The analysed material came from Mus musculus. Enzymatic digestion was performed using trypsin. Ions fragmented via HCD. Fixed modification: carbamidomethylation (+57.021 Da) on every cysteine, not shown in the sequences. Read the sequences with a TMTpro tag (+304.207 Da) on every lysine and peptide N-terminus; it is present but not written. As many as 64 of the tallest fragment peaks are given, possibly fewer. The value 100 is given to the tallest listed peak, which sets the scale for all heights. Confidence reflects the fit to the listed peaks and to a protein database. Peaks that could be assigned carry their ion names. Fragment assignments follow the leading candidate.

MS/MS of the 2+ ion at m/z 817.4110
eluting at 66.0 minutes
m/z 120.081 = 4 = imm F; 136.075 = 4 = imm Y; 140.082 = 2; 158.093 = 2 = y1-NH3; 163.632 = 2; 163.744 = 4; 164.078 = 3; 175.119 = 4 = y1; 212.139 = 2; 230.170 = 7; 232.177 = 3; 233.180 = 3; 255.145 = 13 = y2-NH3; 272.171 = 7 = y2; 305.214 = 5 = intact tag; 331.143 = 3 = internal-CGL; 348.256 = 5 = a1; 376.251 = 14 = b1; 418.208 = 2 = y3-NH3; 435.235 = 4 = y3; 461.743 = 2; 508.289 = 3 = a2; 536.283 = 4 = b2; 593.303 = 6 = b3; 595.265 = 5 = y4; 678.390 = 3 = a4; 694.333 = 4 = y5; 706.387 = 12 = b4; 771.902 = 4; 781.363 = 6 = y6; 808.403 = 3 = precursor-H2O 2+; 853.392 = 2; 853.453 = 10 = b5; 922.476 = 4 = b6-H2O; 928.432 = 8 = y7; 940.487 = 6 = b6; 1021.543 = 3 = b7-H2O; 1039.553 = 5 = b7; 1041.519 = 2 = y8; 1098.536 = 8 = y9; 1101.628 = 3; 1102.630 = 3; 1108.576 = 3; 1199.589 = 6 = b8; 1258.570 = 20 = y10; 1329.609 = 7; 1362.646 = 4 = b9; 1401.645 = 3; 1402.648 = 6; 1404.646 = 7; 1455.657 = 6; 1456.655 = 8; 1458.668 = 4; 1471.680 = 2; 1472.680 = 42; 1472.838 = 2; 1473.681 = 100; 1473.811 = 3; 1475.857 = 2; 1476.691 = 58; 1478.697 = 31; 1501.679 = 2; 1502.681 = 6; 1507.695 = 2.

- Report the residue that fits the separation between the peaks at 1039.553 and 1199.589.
  The peaks are 160.036 apart, matching cysteine (C) with carbamidomethylation with residue mass 160.031.

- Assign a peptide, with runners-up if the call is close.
  ACGLFSVCYPR
Estimated probability: 99%
Other contenders: none

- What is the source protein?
  Serine/threonine-protein phosphatase 2A 65 kDa regulatory subunit A alpha isoform (Ppp2r1a, Q76MZ3), residues 147 to 157 (shared; other genes: 1).